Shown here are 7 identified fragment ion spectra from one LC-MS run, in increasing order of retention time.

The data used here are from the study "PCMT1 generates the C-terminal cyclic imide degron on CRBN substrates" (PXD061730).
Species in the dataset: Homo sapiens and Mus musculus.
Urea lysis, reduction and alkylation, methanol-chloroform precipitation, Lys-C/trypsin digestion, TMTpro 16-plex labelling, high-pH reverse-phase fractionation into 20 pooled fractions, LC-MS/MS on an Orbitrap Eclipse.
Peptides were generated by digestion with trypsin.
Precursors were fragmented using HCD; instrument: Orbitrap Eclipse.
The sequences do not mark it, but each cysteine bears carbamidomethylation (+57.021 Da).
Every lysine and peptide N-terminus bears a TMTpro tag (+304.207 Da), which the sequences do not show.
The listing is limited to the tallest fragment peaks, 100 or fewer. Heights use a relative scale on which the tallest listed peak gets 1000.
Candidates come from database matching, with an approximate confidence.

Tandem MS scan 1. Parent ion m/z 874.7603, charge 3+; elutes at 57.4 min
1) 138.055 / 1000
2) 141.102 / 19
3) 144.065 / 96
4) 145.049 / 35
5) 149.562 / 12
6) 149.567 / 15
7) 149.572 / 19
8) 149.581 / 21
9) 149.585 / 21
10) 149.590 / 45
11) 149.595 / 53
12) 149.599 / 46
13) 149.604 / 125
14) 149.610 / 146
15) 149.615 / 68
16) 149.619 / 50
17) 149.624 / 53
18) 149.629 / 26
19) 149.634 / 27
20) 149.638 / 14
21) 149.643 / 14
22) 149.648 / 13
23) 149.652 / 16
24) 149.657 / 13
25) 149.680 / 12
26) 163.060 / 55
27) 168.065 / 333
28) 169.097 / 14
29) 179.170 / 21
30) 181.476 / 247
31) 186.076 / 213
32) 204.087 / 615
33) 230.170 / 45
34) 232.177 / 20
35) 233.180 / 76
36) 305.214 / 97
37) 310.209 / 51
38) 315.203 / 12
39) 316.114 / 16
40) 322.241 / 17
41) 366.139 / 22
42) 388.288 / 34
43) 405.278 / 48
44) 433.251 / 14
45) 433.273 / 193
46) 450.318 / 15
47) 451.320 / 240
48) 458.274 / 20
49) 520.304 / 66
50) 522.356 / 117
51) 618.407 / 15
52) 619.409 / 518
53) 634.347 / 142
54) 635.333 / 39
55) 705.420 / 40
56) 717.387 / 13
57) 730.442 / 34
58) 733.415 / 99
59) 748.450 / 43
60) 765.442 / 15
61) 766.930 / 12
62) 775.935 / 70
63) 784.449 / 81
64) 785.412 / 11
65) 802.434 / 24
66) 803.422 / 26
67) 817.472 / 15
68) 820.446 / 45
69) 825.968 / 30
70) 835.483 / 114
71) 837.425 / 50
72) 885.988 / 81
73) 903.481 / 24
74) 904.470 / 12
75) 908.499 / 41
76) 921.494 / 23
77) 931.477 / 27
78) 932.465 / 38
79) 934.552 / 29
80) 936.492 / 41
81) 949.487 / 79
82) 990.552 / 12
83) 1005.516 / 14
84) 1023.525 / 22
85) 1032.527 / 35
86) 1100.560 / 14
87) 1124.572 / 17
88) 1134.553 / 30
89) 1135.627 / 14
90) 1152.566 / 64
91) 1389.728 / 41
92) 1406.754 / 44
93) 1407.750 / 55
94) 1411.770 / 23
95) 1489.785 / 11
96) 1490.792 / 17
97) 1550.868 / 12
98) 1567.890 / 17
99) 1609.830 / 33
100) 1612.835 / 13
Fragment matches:
y1 +K	451.32
y2 +A	522.36
y3 +P	619.41
y3^2+	310.21
y4 +E	748.45
y5 +S	835.48
y6 +V	934.55
y8 +SN	1135.63
b1 +Q	433.27
b2 +S	520.30
b3 +N	634.35
b4 +V	733.42
b5 +S	820.45
b6 +E	949.49
y4-H2O	730.44
y5-H2O	817.47
b5-H2O	802.43
b5-NH3	803.42
b6-H2O	931.48
b6-NH3	932.47
b8-NH3	1100.56
a1	405.28
a4	705.42
a6	921.49
HexNAc fragment	138.06
HexNAc fragment	144.07
HexNAc-2H2O	168.07
HexNAc-H2O	186.08
HexNAc	204.09
HexHexNAc	366.14
Y0^2+	784.45
Y1^2+	885.99
Y0	1567.89
int(PA-CO)	141.10
int(PA)	169.10
whole tag	305.21
Candidate: QSN(HexNAc2Hex4)VSEPAK [90%]
Protein: Apolipoprotein D (Apod, P51910)
Precursor neutral mass: 2621.259 Da

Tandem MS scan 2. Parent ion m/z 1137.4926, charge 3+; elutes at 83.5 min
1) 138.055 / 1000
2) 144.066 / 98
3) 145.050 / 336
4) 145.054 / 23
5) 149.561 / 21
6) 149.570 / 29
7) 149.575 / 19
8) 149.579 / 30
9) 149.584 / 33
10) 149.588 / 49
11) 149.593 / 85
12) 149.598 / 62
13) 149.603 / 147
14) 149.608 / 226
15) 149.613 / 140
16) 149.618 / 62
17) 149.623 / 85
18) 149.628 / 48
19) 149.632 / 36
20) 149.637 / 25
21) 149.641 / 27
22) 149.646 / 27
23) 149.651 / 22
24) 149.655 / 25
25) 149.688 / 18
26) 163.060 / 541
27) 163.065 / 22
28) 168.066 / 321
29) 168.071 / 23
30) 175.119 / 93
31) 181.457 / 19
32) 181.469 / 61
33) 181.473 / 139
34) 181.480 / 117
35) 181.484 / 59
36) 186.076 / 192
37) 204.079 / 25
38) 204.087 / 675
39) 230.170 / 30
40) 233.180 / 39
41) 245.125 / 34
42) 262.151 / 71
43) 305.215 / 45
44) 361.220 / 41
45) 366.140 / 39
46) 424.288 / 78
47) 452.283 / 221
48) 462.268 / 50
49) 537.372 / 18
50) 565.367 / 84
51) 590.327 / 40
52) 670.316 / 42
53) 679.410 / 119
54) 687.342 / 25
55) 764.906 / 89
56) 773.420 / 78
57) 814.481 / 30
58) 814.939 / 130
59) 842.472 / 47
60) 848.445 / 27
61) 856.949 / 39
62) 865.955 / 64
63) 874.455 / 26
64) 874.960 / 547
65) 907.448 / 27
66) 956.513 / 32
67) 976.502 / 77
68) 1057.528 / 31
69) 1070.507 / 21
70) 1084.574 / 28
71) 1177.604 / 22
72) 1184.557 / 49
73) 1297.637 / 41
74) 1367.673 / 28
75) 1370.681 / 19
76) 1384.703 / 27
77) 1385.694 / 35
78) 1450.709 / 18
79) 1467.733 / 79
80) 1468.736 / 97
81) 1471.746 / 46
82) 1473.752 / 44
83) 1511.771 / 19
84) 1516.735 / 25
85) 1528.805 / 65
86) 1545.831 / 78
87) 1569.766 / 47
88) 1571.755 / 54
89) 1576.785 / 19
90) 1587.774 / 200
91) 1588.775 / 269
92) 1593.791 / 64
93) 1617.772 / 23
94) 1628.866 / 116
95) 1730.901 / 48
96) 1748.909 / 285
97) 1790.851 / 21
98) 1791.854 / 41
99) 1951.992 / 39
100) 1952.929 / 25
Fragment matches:
y1 +R	175.12
y2 +S	262.15
y3 +V	361.22
y4 +T	462.27
y5 +Q	590.33
b1 +F	452.28
b2 +I	565.37
b3 +N	679.41
b4 +Y	842.47
b5 +N	956.51
b6 +Q	1084.57
y2-NH3	245.13
y6-NH3	687.34
a1	424.29
a2	537.37
a4	814.48
HexNAc fragment	138.06
HexNAc fragment	144.07
HexNAc-2H2O	168.07
HexNAc-H2O	186.08
HexNAc	204.09
HexHexNAc	366.14
Y0^2+	773.42
Y1^2+	874.96
Y2^2+	976.50
Y3^2+	1057.53
Y0	1545.83
Y1	1748.91
Y2	1951.99
whole tag	305.22
Candidate: FINYN(HexNAc2Hex9)QTVSR [90%]
Precursor neutral mass: 3409.456 Da

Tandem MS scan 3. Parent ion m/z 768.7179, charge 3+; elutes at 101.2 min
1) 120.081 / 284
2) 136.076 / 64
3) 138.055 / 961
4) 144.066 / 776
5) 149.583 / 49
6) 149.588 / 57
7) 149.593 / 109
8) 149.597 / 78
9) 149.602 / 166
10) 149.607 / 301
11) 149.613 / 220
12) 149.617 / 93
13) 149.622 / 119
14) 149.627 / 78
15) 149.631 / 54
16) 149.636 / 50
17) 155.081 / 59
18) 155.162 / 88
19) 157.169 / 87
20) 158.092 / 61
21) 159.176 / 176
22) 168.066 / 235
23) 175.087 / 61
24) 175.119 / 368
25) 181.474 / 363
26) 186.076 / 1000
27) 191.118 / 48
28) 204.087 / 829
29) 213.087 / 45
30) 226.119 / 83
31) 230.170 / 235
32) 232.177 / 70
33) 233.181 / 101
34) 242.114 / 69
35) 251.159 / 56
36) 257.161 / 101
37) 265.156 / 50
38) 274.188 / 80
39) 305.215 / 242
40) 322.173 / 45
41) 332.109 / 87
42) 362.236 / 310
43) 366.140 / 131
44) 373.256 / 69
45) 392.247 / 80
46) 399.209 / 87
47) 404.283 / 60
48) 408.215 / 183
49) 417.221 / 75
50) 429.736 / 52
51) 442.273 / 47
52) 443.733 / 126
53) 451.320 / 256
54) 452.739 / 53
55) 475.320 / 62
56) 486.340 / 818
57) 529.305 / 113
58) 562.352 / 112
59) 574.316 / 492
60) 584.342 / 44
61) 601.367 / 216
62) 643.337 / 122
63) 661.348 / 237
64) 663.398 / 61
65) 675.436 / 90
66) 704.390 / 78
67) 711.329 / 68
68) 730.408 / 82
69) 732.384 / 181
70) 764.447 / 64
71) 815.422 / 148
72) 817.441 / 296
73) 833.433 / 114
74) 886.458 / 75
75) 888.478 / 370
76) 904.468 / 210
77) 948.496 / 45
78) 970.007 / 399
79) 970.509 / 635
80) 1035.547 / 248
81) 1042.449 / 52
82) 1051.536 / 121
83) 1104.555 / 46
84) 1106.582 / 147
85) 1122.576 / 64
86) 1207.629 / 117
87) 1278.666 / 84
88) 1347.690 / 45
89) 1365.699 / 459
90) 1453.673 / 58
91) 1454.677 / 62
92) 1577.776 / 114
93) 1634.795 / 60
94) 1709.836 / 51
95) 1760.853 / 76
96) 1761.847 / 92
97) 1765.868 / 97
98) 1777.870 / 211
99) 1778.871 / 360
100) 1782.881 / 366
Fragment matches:
y1 +R	175.12
y2 +V	274.19
y3 +V	373.26
y4 +L	486.34
y5 +D	601.37
y6 +E	730.41
y7 +S	817.44
y8 +A	888.48
y9 +F	1035.55
y10 +A	1106.58
y11 +T	1207.63
y12 +A	1278.67
y13 +S	1365.70
y15 +PD	1577.78
b1 +G	362.24
b3 +PD	574.32
b4 +S	661.35
b5 +A	732.38
b6 +T	833.43
b7 +A	904.47
b8 +F	1051.54
b9 +A	1122.58
b12 +SED	1453.67
y1-NH3	158.09
y2-NH3	257.16
y5-NH3	584.34
y13-H2O	1347.69
b4-H2O	643.34
b6-H2O	815.42
b7-H2O	886.46
b9-H2O	1104.56
a5	704.39
HexNAc fragment	138.06
HexNAc fragment	144.07
HexNAc-2H2O	168.07
HexNAc-H2O	186.08
HexNAc	204.09
HexHexNAc	366.14
Y0^2+	970.01
int(PD)	213.09
int(SED)	332.11
imm. F	120.08
whole tag	305.22
Y0^2+ isotope	970.51
b12 isotope	1454.68
Candidate: GPDSATAFASEDLVVR + O-linked sugar of composition HexNAc1Hex1 (+365.132 Da) (site open) [90%]
Precursor neutral mass: 2303.132 Da

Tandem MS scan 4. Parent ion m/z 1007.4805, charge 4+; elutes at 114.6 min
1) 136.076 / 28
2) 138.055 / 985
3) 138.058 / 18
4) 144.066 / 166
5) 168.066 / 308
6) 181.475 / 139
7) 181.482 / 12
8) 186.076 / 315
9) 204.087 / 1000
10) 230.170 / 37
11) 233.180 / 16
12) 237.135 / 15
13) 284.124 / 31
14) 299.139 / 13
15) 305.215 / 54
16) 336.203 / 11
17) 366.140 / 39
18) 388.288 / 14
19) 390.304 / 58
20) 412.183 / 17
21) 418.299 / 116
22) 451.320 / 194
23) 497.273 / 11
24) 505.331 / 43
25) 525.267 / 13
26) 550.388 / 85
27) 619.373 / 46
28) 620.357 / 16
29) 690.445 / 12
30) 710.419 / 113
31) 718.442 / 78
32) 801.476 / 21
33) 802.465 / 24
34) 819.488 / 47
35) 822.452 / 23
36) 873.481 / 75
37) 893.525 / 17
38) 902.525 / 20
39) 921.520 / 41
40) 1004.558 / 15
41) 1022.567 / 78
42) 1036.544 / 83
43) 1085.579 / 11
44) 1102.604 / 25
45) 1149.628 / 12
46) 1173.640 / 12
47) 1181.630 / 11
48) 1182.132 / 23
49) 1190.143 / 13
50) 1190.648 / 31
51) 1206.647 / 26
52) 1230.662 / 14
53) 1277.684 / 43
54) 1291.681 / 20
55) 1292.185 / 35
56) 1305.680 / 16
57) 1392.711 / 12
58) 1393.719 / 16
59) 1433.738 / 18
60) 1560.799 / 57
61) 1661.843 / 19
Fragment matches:
y1 +K	451.32
y2 +V	550.39
y3 +C	710.42
y4 +Y	873.48
y5 +Y	1036.54
y6 +I	1149.63
y7 +G	1206.65
y8 +A	1277.68
y9 +D	1392.71
y11 +PA	1560.80
y12 +T	1661.84
b1 +I	418.30
b2 +S	505.33
b3 +N	619.37
b4 +V	718.44
b5 +T	819.49
b8 +PAD	1102.60
b9 +A	1173.64
b10 +G	1230.66
b5-H2O	801.48
b5-NH3	802.47
b8-NH3	1085.58
a1	390.30
a4	690.45
HexNAc fragment	138.06
HexNAc fragment	144.07
HexNAc-2H2O	168.07
HexNAc-H2O	186.08
HexNAc	204.09
HexHexNAc	366.14
Y0^2+	1190.14
Y1^2+	1291.68
int(PAD)	284.12
int(PADAG)	412.18
int(PADAGI)	525.27
imm. Y	136.08
whole tag	305.22
Y0^2+ isotope	1190.65
Y1^2+ isotope	1292.19
y9 isotope	1393.72
Candidate: ISNVTPADAGIYYCVK carrying about 1648 Da of N-glycan of unsettled composition [90%]
Precursor neutral mass: 4025.893 Da

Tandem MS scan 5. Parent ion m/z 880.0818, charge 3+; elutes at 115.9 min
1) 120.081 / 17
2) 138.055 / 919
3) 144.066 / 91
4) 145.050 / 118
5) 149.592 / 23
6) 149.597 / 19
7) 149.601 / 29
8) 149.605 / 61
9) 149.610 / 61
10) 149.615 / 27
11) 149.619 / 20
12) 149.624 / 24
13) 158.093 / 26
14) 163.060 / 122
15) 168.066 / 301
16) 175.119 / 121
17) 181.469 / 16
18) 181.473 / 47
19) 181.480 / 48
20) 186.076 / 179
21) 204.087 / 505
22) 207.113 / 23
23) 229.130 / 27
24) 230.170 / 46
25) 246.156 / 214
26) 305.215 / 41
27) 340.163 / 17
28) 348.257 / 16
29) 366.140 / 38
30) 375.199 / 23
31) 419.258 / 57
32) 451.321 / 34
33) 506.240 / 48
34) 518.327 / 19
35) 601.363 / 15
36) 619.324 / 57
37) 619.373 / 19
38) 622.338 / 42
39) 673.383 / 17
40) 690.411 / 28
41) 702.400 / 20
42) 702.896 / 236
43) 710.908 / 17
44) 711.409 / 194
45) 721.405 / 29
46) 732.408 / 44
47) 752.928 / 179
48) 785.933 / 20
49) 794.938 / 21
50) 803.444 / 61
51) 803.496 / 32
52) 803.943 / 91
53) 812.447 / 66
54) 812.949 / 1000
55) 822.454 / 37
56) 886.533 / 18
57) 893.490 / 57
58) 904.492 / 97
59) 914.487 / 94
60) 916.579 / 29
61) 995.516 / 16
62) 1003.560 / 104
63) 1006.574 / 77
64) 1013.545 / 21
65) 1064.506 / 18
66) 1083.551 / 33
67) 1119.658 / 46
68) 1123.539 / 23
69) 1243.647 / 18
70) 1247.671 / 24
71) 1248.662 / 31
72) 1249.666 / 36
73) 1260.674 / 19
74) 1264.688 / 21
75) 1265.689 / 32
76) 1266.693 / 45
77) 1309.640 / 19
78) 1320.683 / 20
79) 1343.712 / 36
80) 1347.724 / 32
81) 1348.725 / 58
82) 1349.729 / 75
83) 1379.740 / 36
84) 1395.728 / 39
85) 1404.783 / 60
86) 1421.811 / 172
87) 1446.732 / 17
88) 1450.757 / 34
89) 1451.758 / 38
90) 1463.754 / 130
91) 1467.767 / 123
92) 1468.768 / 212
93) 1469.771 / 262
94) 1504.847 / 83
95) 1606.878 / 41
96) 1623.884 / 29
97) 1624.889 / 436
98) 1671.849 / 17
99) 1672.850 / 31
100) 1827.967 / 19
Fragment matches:
y1 +R	175.12
y2 +A	246.16
y3 +E	375.20
y4 +M	506.24
y5 +L	619.32
y6 +L	732.41
y7 +A	803.44
y8 +T	904.49
y9 +V	1003.56
b1 +N	419.26
b2 +V	518.33
b3 +T	619.37
b4 +A	690.41
b5 +L	803.50
b6 +L	916.58
y1-NH3	158.09
y2-NH3	229.13
b3-H2O	601.36
b4-NH3	673.38
HexNAc fragment	138.06
HexNAc fragment	144.07
HexNAc-2H2O	168.07
HexNAc-H2O	186.08
HexNAc	204.09
HexHexNAc	366.14
Y0^2+	711.41
Y1^2+	812.95
Y2^2+	914.49
Y3^2+	995.52
Y0	1421.81
Y1	1624.89
Y2	1827.97
whole tag	305.22
Candidate: N(HexNAc2Hex5)VTALLMEAR [90%]
Protein: Glutamate receptor ionotropic, NMDA 1 (Grin1, P35438)
Precursor neutral mass: 2637.224 Da

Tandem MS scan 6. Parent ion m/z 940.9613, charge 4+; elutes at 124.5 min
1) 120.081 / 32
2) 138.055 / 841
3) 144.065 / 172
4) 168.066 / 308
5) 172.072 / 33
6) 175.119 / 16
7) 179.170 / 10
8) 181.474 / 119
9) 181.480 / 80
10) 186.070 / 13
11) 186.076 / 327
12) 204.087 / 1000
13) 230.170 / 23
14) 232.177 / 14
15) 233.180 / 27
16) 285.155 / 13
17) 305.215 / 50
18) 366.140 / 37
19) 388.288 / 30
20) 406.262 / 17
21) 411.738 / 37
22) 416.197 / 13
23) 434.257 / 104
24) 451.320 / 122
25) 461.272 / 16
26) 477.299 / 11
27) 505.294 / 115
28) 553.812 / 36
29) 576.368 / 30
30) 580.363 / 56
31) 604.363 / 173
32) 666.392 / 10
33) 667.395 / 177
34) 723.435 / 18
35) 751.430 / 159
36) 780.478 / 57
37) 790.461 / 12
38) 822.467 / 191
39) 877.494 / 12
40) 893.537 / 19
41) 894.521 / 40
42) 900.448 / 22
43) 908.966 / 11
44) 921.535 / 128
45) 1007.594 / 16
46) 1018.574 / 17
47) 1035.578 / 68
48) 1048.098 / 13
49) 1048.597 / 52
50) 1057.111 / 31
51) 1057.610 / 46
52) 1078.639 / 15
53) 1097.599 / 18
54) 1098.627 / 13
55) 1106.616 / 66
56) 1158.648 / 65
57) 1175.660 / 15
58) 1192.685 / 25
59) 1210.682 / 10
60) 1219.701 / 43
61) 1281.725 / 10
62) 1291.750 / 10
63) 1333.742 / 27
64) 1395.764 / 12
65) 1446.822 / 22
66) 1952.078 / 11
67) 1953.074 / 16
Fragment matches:
y1 +K	451.32
y2 +E	580.36
y3 +S	667.40
y4 +I	780.48
y5 +N	894.52
y7 +AL	1078.64
y8 +N	1192.69
y9 +V	1291.75
b1 +E	434.26
b2 +A	505.29
b3 +V	604.36
b4 +F	751.43
b5 +A	822.47
b6 +V	921.54
b7 +N	1035.58
b8 +A	1106.62
b9 +L	1219.70
b10 +N	1333.74
b11 +I	1446.82
y5-NH3	877.49
y8-NH3	1175.66
a1	406.26
a2	477.30
a3	576.37
a4	723.44
a6	893.54
HexNAc fragment	138.06
HexNAc fragment	144.07
HexNAc-2H2O	168.07
HexNAc-H2O	186.08
HexNAc	204.09
HexHexNAc	366.14
Y0^2+	1057.11
Y1^2+	1158.65
int(AVN)	285.16
imm. F	120.08
whole tag	305.22
Y0^2+ isotope	1057.61
Candidate: EAVFAVNALNISEK plus an N-glycan near 1648 Da; its composition is open [90%]
Precursor neutral mass: 3759.816 Da

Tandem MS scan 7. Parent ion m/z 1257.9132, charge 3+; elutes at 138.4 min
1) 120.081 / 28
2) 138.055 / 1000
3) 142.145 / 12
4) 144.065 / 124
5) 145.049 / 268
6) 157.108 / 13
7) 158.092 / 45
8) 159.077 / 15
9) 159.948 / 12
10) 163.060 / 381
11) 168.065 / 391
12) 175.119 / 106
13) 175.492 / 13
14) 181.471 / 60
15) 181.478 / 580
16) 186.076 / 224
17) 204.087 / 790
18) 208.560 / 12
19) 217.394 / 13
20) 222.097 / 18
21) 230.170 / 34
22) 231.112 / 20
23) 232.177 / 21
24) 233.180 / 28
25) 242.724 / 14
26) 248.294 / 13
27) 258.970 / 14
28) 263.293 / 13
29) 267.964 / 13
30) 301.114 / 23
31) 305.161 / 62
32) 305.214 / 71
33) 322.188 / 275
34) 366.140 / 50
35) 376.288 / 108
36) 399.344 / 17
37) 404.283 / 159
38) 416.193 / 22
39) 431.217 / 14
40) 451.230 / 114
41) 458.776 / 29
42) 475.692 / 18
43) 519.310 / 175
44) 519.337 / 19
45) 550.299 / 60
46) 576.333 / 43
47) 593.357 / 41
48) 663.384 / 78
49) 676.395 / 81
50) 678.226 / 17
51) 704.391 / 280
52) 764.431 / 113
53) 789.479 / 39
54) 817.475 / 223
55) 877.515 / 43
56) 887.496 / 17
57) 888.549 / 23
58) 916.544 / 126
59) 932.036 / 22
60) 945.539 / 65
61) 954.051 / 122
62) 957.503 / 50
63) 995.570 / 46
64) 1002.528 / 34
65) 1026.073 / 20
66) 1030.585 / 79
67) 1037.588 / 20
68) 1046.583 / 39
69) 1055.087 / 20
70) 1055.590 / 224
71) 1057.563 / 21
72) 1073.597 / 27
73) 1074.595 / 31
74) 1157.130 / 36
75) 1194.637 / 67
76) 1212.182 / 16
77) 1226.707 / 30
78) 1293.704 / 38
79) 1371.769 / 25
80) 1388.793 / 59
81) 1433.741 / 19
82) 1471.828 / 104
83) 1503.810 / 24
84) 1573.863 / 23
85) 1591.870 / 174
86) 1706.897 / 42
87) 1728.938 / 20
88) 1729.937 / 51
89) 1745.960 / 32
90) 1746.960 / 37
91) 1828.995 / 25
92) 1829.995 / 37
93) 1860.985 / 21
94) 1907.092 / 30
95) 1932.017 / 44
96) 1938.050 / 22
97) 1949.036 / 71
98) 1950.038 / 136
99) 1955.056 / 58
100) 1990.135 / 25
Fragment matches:
y1 +R	175.12
y2 +F	322.19
y3 +E	451.23
y4 +V	550.30
y5 +L	663.38
y6 +T	764.43
y7 +L	877.52
y12	1388.79
y13 +D	1503.81
b1 +V	404.28
b2 +D	519.31
b3 +G	576.33
b4 +Q	704.39
b5 +L	817.48
b6 +V	916.54
b7 +N	1030.59
y1-H2O	157.11
y1-NH3	158.09
y2-NH3	305.16
y9-NH3	1073.60
y10-H2O^2+	593.36
y12-NH3	1371.77
b9-H2O	1226.71
a1	376.29
a4	676.40
a5	789.48
a6	888.55
HexNAc fragment	138.06
HexNAc fragment	144.07
HexNAc-2H2O	168.07
HexNAc-H2O	186.08
HexNAc	204.09
HexHexNAc	366.14
Y0^2+	954.05
Y1^2+	1055.59
Y2^2+	1157.13
Y0	1907.09
int(DGQ)	301.11
imm. F	120.08
whole tag	305.21
y9-NH3 isotope	1074.60
Candidate: VDGQLVN(HexNAc2Hex9)LTLVEFR [90%]
Protein: Contactin-associated protein 1 (Cntnap1, O54991)
Precursor neutral mass: 3770.718 Da